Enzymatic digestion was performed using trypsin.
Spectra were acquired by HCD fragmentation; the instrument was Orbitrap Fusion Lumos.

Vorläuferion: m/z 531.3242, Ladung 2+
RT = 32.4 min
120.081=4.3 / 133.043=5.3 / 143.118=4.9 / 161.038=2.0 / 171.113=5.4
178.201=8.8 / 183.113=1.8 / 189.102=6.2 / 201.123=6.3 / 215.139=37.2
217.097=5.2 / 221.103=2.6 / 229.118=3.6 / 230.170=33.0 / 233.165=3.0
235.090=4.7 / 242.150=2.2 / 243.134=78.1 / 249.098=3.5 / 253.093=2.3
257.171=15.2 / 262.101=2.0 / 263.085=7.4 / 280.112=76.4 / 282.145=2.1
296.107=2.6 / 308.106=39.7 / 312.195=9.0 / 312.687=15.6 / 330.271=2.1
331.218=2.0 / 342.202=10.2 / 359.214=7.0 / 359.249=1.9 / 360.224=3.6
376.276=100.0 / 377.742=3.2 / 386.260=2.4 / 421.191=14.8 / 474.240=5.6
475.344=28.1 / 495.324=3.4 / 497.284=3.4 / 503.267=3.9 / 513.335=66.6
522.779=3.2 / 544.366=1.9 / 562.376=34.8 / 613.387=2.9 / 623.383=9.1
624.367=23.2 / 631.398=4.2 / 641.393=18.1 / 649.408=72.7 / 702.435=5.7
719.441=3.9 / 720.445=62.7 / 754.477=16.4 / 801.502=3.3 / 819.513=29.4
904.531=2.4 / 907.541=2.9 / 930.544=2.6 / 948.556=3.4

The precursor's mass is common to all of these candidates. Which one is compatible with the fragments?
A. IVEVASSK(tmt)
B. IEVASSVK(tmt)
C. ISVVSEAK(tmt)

Answer: B
Matched fragment ions of the b and y series: 4 for A, 9 for B and 3 for C.

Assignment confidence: near certain, 99%
Peak assignments:
y1	376.276
b2	243.134
y4	649.408
y5	720.445
a2	215.139
y3	562.376
tag ion	230.170
y6	819.513
y2	475.344
b3	342.202
int EV-CO	201.123
y5-H2O	702.435
int VA	171.113
int VA-CO	143.118
y4-H2O	631.398
int EV	229.118
y7	948.556
y6-H2O	801.502
y7-H2O	930.544
y1-NH3	359.249
y3-H2O	544.366